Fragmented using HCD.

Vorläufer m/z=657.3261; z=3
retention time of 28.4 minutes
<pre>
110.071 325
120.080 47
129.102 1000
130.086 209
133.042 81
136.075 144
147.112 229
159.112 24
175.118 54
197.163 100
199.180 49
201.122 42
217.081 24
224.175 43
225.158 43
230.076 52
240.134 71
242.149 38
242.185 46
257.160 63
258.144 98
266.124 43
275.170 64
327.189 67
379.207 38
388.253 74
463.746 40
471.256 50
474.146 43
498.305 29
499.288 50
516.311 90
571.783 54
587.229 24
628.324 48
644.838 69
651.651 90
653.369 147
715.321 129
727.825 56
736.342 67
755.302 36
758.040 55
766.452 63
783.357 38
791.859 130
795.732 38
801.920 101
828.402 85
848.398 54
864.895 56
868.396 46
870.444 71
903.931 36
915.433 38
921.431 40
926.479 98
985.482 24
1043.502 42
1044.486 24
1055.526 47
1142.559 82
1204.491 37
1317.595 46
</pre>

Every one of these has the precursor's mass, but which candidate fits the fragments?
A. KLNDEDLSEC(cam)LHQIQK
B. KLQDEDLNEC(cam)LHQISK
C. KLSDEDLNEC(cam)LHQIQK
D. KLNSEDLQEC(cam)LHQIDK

A, peptide KLNDEDLSEC(cam)LHQIQK. The b and y ions that match come to 25 for A, 4 for B, 20 for C and 4 for D.

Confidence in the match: 0.99
Matched peaks:
110.071 imm H
129.102 y1-H2O
130.086 y1-NH3
133.042 imm C(cam)
147.112 y1
201.122 internal-LS
217.081 internal-SE
224.175 b2-H2O
225.158 b2-NH3
230.076 internal-ND
242.149 internal-QI
242.185 b2
257.160 y2-H2O
258.144 y2-NH3
266.124 internal-HQ
275.170 y2
327.189 y5^2
379.207 internal-LHQ
388.253 y3
463.746 y7^2
471.256 b4
474.146 internal-NDED
499.288 y4-NH3
516.311 y4
571.783 y9^2
628.324 y10^2
651.651 precursor-NH3^3
653.369 y5
715.321 b6
727.825 b12^2
766.452 y6
791.859 b13^2
828.402 b7
848.398 b14^2
864.895 y14^2
915.433 b8
921.431 y15^2
926.479 y7
985.482 precursor^2
1044.486 b9
1055.526 y8
1142.559 y9
1317.595 b11